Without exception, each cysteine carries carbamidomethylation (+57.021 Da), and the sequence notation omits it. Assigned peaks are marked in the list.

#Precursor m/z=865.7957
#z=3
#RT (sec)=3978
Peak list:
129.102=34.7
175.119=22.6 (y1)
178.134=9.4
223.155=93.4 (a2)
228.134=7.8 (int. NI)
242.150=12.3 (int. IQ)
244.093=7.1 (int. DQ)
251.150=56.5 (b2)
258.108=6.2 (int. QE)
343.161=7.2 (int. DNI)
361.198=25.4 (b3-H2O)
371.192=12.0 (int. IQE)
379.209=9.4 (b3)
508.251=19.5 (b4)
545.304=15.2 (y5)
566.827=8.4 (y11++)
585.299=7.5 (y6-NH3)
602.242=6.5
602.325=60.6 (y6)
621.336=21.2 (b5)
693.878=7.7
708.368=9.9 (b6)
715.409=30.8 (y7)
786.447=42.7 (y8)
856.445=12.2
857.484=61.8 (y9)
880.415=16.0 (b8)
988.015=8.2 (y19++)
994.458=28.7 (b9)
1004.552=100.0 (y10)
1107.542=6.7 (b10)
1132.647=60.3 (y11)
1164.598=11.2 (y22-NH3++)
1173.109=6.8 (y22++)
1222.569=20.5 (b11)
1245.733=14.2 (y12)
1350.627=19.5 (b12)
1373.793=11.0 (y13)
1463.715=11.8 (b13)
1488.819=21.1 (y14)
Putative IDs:
  HIQELSGDNIDQIKFAAIGPTTAR - 0.99
Elemental formula: C113H183N33O37 | Theoretical neutral mass: 2594.3453 Da | Error: +7.7 ppm | Protein: Uroporphyrinogen-III synthase (Mgu, P10746) | Position in protein: 207-230 | Protein's organism: Homo sapiens | Precursor neutral mass: 2594.365 Da | Order not fixed by the main ion series: H1-I2, G7-D8, P20-A23

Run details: The sample derives from Homo sapiens. Sample details: clinical group: histologically normal; time: fetal; material: liver; extract: basic reversed-phase peptide fractionation; method: basic reversed-phase fractionation, LTQ Orbitrap Elite; fraction: 32. The proteins were cleaved with trypsin. Fragmentation was carried out by HCD.